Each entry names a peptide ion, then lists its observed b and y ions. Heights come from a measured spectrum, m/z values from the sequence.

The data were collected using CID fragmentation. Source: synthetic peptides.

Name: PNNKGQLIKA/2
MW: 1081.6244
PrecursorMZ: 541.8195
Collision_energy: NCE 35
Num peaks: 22
212.103 5 b2
218.150 35 y2
286.692 1 y5^2+
315.203 4 y6^2+
326.146 5 b3
331.234 8 y3
376.706 2 b7^2+
433.248 22 b8^2+
444.318 9 y4
454.241 12 b4
493.293 16 y9^2+
497.296 100 b9^2+
511.262 11 b5
572.377 3 y5
629.398 23 y6
639.321 6 b6
752.405 12 b7
757.493 5 y7
865.489 94 b8
871.536 11 y8
985.579 3 y9
993.584 2 b9

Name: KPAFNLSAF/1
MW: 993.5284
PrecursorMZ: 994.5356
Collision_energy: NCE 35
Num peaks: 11
297.192 2 b3
437.239 2 y4
444.261 11 b4
551.282 2 y5
558.303 8 b5
671.388 49 b6
698.351 10 y6
758.420 42 b7
769.388 4 y7
829.457 100 b8
866.441 24 y8

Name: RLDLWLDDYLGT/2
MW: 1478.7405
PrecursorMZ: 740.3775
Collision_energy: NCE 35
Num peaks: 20
290.171 3 y3
385.219 4 b3
453.234 2 y4
498.303 10 b4
514.264 3 b8^2+
568.261 4 y5
595.796 32 b9^2+
652.338 100 b10^2+
680.848 60 b11^2+
683.288 13 y6
684.383 23 b5
796.372 12 y7
797.467 29 b6
912.494 14 b7
982.452 8 y8
1027.521 17 b8
1095.536 2 y9
1190.584 55 b9
1303.668 35 b10
1360.690 4 b11

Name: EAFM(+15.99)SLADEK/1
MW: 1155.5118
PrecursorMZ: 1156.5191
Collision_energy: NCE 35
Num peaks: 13
348.155 7 b3
391.182 6 y3
462.219 11 y4
495.191 10 b4
575.304 21 y5
662.336 43 y6
695.307 44 b6
766.344 13 b7
809.371 11 y7
881.371 100 b8
956.439 39 y8
1010.414 93 b9
1027.476 27 y9